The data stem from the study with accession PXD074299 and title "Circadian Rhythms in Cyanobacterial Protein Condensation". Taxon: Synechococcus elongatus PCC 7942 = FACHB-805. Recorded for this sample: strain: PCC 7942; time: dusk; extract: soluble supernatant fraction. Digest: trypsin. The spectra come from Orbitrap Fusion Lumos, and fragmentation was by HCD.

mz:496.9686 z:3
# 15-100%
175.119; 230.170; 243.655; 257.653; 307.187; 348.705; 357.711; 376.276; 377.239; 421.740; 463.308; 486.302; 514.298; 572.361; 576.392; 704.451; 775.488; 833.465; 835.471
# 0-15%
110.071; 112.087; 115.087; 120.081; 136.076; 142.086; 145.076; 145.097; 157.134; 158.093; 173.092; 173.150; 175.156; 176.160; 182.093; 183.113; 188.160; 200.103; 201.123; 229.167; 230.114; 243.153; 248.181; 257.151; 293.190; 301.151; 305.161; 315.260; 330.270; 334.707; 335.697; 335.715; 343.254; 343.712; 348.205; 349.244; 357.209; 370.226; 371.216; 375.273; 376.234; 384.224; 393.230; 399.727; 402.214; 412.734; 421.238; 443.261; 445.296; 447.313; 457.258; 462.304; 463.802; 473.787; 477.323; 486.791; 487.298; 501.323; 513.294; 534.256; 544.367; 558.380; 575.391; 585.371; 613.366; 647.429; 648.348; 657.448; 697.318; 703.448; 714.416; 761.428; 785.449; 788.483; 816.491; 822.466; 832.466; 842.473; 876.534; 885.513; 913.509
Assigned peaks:
  376.276 y1
  463.308 y2
  576.392 y3
  647.429 y4
  704.451 y5
  775.488 y6
  876.534 y7
  377.239 b1
  514.298 b2
  257.653 b2^2
  613.366 b3
  307.187 b3^2
  714.416 b4
  357.711 b4^2
  785.449 b5
  393.230 b5^2
  842.473 b6
  421.740 b6^2
  913.509 b7
  457.258 b7^2
  445.296 y2-H2O
  558.380 y3-H2O
  348.705 b4-H2O^2
  384.224 b5-H2O^2
  412.734 b6-H2O^2
  349.244 a1
  486.302 a2
  585.371 a3
  885.513 a7
  145.097 internal TA-CO
  173.092 internal TA
  183.113 internal VT-H2O
  200.103 internal AGA
  201.123 internal VT
  230.114 internal TAG
  301.151 internal TAGA
  110.071 imm H
  120.081 imm F
  230.170 cleaved tag
  487.298 a2 iso1
Assignment: [+229.1629]-FHVTAGALSK[+229.1629]
Chance of being right: 0.99
PTMs: a TMT 6/10/11-plex tag on the N-terminus and a TMT 6/10/11-plex tag on K10 | Chemical formula: C63[13C]8H115N15[15N]2O17 | Explained intensity: 67% | Bonds covered: 9 of 9 | From protein: Beta-Ig-H3/fasciclin (Synpcc7942_2094, Q8VPV6) | Taxon: Synechococcus elongatus | Measured neutral mass: 1487.884 Da | Order taken from the database: none